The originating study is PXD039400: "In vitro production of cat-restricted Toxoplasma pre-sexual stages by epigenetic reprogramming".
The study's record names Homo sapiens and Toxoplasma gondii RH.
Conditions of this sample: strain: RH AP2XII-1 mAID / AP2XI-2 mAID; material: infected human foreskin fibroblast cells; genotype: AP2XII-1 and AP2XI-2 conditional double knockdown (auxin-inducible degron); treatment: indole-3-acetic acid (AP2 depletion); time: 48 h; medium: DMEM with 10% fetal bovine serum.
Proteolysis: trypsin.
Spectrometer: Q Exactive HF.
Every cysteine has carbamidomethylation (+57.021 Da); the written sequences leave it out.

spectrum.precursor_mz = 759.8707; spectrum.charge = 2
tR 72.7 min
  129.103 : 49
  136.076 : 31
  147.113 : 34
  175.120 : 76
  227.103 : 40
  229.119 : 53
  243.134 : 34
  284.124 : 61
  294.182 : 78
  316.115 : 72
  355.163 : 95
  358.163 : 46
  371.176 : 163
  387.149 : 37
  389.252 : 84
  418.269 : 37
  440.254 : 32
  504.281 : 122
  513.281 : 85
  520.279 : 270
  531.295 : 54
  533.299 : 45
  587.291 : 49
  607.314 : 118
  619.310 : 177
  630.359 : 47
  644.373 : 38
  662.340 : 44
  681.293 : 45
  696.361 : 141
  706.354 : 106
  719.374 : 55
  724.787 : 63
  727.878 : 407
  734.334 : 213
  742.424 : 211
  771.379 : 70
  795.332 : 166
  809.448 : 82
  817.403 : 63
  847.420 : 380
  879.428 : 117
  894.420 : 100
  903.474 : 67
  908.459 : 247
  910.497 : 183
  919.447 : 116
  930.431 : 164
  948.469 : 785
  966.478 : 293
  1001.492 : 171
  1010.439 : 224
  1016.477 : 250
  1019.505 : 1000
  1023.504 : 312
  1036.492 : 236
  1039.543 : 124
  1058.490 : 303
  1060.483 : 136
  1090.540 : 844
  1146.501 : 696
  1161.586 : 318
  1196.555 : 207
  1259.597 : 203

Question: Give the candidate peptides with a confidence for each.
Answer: LDEAAATLDDDTLR (very high, 99%)

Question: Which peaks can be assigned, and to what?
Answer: y9 (1019.51); y10 (1090.54); y8 (948.47); y7 (847.42); y11 (1161.59); y6 (734.33); y5 (619.31); y9-H2O (1001.49); y4 (504.28); y3 (389.25); y1 (175.12); internal DEA (316.12); b2 (229.12); b3 (358.16)

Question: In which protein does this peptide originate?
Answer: Uncharacterized protein (BN1205_104360, V4ZCT4, Toxoplasma gondii), residues 723 to 736.